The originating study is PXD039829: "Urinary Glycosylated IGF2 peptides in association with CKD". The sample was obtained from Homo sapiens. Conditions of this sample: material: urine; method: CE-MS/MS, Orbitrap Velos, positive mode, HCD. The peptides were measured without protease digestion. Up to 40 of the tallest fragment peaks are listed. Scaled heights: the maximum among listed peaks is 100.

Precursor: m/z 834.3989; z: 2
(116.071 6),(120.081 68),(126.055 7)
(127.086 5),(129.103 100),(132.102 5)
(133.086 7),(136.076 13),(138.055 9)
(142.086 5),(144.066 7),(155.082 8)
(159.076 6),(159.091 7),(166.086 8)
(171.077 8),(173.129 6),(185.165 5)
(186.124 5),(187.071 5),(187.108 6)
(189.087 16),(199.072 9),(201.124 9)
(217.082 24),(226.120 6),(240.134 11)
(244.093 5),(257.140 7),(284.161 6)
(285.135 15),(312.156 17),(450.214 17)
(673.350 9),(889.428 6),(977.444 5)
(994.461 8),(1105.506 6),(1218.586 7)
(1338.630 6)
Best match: DTISEKTSDQIHFF (99%)
Elemental formula: C74H110N18O26 | Monoisotopic mass: 1666.7839 Da | Precursor mass error: -0.4 ppm | Bond coverage: 7 of 13 | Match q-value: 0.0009 | Residues the ladder does not order: D1-T2, S4-K6, T7-D9, H12-F13
Fragment matches:
* 166.086 = y1 +F
* 450.214 = y3 +HF
* 994.461 = y8
* 1338.630 = y11 +SEK
* 217.082 = b2 +DT
* 977.444 = b9
* 1105.506 = b10 +Q
* 1218.586 = b11 +I
* 199.072 = b2-H2O
* 312.156 = b3-H2O
* 189.087 = a2
* 120.081 = immonium F